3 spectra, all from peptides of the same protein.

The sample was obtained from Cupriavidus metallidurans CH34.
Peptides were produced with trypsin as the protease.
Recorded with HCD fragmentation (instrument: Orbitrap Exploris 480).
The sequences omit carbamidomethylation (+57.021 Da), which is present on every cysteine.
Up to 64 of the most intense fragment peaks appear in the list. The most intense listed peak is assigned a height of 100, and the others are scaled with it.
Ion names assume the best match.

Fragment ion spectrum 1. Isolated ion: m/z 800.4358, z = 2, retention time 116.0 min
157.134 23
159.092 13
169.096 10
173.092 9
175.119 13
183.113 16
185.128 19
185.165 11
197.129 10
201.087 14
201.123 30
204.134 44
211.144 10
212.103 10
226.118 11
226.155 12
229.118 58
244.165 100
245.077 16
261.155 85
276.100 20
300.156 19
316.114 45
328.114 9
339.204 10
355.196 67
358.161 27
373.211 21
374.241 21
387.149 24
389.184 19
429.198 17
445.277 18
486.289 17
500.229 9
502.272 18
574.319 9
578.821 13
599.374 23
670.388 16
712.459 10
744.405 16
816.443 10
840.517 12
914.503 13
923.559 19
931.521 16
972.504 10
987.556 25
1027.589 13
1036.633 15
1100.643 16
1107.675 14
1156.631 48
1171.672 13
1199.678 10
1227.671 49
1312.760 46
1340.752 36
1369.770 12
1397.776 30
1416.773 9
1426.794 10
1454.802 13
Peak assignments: 244.165 is y2 +PK; 373.211 is y3 +E; 486.289 is y4 +I; 599.374 is y5 +L; 712.459 is y6 +I; 840.517 is y7 +Q; 987.556 is y8 +M[Oxidation]; 1100.643 is y9 +L; 1171.672 is y10 +A; 229.118 is b2 +LD; 358.161 is b3 +E; 429.198 is b4 +A; 500.229 is b5 +A; 1227.671 is b11; 226.155 is y2-H2O; 355.196 is y3-H2O; 923.559 is y8-CH4SO; 1036.633 is y9-CH4SO; 1107.675 is y10-CH4SO; 201.123 is a2; 316.114 is int. DEA; 387.149 is int. DEAA; 389.184 is int. LM[Oxidation]Q; 502.272 is int. LM[Oxidation]QI
Call: LDEAALM[Oxidation]QILIEPK [0.99]

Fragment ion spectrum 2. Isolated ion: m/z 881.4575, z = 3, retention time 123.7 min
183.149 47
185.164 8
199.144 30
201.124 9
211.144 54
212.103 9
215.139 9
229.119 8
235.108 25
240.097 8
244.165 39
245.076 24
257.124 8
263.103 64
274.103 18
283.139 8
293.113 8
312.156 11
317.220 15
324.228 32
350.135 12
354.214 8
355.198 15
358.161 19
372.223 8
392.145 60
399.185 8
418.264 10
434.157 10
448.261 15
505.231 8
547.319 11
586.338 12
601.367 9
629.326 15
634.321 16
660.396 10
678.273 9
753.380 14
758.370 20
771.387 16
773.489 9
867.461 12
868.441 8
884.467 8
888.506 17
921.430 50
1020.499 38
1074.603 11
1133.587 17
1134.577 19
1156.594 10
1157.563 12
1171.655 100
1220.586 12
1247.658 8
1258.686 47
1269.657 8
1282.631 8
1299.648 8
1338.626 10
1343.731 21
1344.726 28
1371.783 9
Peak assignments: 244.165 is y2 +PK; 372.223 is y3 +Q; 629.326 is y5 +EQ; 758.370 is y6 +E; 921.430 is y7 +Y; 1020.499 is y8 +V; 1133.587 is y9 +L; 1343.731 is y11 +PL; 199.144 is b2 +VV; 771.387 is b7; 884.467 is b8 +I; 1157.563 is b11 +TGD; 1299.648 is b13 +AA; 354.214 is y3-H2O; 355.198 is y3-NH3; 753.380 is b7-H2O; 274.103 is int. TGD; 324.228 is int. PLL; 358.161 is int. IDE; 1344.726 is y11 isotope
Call: VVIDENTITGDAAPLLVYEEQQPK [0.99]

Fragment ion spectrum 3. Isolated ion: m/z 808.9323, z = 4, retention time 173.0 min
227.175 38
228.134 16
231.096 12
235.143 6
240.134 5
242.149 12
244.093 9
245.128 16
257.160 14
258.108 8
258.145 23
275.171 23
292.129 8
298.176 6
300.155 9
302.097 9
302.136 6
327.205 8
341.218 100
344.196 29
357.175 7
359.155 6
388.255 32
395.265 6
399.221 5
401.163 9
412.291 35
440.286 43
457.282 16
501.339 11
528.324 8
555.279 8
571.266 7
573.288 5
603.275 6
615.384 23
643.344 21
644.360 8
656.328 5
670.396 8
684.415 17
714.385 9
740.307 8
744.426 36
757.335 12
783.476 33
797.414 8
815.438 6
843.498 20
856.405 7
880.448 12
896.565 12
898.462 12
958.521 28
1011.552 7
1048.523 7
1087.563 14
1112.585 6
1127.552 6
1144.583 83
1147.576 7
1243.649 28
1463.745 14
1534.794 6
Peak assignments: 275.171 is y2 +QK; 388.255 is y3 +I; 501.339 is y4 +I; 615.384 is y5 +N; 744.426 is y6 +E; 843.498 is y7 +V; 958.521 is y8 +D; 1087.563 is y9 +E; 1144.583 is y10 +G; 1243.649 is y11 +V; 1463.745 is y13 +GY; 227.175 is b2 +LL; 341.218 is b3 +N; 440.286 is b4 +V; 684.415 is b6 +PF; 783.476 is b7 +V; 896.565 is b8 +I; 257.160 is y2-H2O; 258.145 is y2-NH3; 1127.552 is y10-NH3; 412.291 is a4; 228.134 is int. LN; 231.096 is int. TE; 242.149 is int. IQ; 244.093 is int. EN; 245.128 is int. PF; 258.108 is int. ADA; 292.129 is int. AGY; 300.155 is int. IAD; 302.097 is int. GED; 302.136 is int. TEA; 327.205 is int. LNV; 344.196 is int. VPF; 357.175 is int. ENI; 359.155 is int. ADAT; 399.221 is int. VIAD; 401.163 is int. VGED; 457.282 is int. PFVI; 643.344 is int. PFVIAD
Call: LLNVPFVIADATTLTEAGYVGEDVENIIQK [0.99]

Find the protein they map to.
ATP-dependent Clp protease ATP-binding subunit ClpX (clpX, Q1LM63).

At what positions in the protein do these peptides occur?
LLNVPFVIADATTLTEAGYVGEDVENIIQK (138-167), LDEAALMQILIEPK (318-331), VVIDENTITGDAAPLLVYEEQQPK (397-420).

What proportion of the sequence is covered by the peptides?
Covered: 68 of 425 residues = 16%.